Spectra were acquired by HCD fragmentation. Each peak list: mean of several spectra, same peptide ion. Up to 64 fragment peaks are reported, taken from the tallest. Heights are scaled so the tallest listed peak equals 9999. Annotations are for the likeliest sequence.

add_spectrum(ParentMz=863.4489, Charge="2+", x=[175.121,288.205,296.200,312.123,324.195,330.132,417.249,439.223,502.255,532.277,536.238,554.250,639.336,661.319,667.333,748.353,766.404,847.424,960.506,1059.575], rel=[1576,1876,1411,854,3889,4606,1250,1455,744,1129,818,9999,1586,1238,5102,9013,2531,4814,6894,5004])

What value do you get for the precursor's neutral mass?
1724.883 Da, found by subtracting 1.00728 from the m/z and multiplying the difference by 2.

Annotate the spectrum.
y1 at 175.121, y2 at 288.205, y3 at 417.249, y4 at 532.277, y5 at 661.319, y6 at 748.353, y7 at 847.424, y8 at 960.506, y9 at 1059.575, b3 at 324.195, b4 at 439.223, b5 at 554.250, b6 at 667.333, b7 at 766.404, b5-H2O at 536.238, a3 at 296.200, a6 at 639.336, VDD internal at 330.132

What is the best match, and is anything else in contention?
  E(-18.01)LVDDIVLVSEDEIR	99%

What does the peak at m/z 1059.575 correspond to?
Ion: y9. m/z: 1059.575. Corresponds to the last 9 residues (VLVSEDEIR), charge 1+.